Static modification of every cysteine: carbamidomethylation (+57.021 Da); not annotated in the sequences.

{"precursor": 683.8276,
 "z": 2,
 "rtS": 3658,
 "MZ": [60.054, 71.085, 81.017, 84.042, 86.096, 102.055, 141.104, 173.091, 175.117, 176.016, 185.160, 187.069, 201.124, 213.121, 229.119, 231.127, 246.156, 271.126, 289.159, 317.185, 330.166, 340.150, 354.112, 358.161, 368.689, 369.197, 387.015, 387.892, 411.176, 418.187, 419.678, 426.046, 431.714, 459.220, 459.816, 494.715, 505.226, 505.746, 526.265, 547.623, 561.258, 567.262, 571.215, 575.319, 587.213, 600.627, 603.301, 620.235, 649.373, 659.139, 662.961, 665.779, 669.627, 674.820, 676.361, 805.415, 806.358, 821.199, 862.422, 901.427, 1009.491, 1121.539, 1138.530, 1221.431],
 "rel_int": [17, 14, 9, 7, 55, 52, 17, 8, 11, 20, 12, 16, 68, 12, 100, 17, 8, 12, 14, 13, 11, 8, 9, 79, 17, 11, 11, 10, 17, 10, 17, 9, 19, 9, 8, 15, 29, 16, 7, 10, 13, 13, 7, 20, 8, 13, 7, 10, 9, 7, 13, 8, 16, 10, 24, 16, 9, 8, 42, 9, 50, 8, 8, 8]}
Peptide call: DLEFGETELSAR 0.99
Monoisotopic mass: 1365.6412 Da; Precursor mass error: -0.4 ppm; Intensity explained: 56%; Cleavages seen: 8 of 11; Measured neutral mass: 1365.641 Da; Residues the ladder does not order: D1-L2, E8-S10
Annotated peaks:
y1: 175.117
y2: 246.156
y5: 575.319
y6: 676.361
y7: 805.415
y8: 862.422
y8^2+: 431.714
y9: 1009.491
y10: 1138.530
b2: 229.119
b3: 358.161
b4: 505.226
y10-17^2+: 561.258
b3-18: 340.150
a2: 201.124
a3: 330.166
p-18^2+: 674.820
GE internal: 187.069
imm. L/I: 86.096
imm. E: 102.055

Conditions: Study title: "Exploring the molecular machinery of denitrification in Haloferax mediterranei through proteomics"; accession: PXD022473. The sample material stems from Haloferax mediterranei ATCC 33500. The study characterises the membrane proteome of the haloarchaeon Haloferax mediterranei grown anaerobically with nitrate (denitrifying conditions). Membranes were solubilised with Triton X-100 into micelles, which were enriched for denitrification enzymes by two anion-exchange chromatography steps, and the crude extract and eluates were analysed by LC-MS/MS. Sample details: strain: R-4 (ATCC 33500); material: membrane fraction (detergent micelles); genotype: wild type; treatment: anaerobic with 50 mM nitrate (denitrifying); time: 6 days anaerobic incubation; medium: 20% salt water with 0.5% yeast extract; extract: Triton X-100 solubilised membrane proteins; method: reversed-phase peptide LC, positive ESI QTOF, Auto MS/MS. Enzyme used for proteolysis: trypsin. For these spectra the fragmentation method was CID.